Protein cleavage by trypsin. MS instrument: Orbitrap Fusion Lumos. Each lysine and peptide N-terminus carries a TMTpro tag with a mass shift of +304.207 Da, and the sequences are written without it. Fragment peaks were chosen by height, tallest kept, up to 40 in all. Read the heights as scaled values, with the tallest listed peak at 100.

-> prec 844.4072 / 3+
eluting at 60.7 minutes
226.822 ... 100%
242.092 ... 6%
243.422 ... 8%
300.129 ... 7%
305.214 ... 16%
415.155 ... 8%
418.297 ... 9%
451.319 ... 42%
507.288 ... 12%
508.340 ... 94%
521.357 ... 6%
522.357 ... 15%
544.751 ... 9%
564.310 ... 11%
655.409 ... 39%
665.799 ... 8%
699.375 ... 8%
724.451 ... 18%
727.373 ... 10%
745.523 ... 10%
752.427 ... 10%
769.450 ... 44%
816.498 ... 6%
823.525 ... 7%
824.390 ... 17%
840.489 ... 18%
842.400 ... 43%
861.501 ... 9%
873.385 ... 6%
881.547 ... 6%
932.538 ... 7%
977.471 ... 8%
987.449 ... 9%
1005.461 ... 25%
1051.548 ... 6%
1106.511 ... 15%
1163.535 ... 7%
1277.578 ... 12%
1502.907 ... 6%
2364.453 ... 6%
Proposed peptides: {"W[+15.9949]GYDYTGNADNNANFGK": "90%"}
Bonds covered: 13 of 16 | Residues whose order the peaks leave open: A9-N12
Peaks accounted for: internal-NNA (300.129), intact tag (305.214), internal-NADN (415.155), y1 (451.319), b1 (507.288), y2 (508.340), b2 (564.310), y3 (655.409), a3 (699.375), b3 (727.373), y4-NH3 (752.427), y4 (769.450), b4-H2O (824.390), y5 (840.489), b4 (842.400), a5 (977.471), b5-H2O (987.449), b5 (1005.461), y7-NH3 (1051.548), b6 (1106.511), b7 (1163.535), b8 (1277.578)